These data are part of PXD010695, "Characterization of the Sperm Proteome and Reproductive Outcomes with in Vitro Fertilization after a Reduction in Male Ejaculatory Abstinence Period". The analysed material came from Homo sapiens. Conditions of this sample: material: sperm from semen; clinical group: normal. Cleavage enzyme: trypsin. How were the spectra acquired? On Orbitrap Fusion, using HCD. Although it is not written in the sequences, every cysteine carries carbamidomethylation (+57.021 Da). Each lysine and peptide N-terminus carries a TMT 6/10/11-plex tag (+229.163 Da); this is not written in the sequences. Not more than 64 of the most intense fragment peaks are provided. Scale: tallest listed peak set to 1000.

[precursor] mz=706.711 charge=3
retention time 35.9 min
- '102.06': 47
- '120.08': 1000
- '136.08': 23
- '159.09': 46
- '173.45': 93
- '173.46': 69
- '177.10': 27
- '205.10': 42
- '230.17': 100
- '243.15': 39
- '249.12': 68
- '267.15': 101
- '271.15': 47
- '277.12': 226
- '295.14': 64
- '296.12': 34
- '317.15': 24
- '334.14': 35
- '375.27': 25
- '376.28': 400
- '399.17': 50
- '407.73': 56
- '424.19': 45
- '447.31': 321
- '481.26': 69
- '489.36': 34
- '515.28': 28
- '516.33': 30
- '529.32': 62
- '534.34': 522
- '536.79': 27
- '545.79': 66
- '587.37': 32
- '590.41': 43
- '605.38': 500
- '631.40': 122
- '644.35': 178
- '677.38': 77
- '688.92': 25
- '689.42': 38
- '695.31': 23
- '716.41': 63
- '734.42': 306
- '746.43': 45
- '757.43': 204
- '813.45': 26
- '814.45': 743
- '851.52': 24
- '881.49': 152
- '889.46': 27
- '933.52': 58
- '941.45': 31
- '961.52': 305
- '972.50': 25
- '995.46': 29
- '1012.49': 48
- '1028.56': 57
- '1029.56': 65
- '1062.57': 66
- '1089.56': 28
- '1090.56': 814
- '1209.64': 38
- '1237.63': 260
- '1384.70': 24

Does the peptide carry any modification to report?
No, nothing to report.

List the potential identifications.
LADDLGFEFFEASAK
Certainty: confident, 99%

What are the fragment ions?
376.28 y1, 447.31 y2, 534.34 y3, 605.38 y4, 734.42 y5, 881.49 y6, 1028.56 y7, 529.32 b3, 644.35 b4, 757.43 b5, 814.45 b6, 961.52 b7, 1090.56 b8, 1237.63 b9, 1384.70 b10, 516.33 y3-H2O, 587.37 y4-H2O, 716.41 y5-H2O, 933.52 a7, 1062.57 a8, 1209.64 a9, 177.10 int(GF-CO), 205.10 int(GF), 249.12 int(FE-CO), 267.15 int(FF-CO), 277.12 int(FE), 295.14 int(FF), 334.14 int(GFE), 424.19 int(FEF), 102.06 immonium E, 120.08 immonium F, 230.17 tag ion, 1029.56 y7 M+1

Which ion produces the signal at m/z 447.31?
m/z 447.31 corresponds to y2, i.e. the last 2 residues (AK), charge 1+.

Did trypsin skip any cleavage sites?
None present.

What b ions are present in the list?
b3, b4, b5, b6, b7, b8, b9 and b10.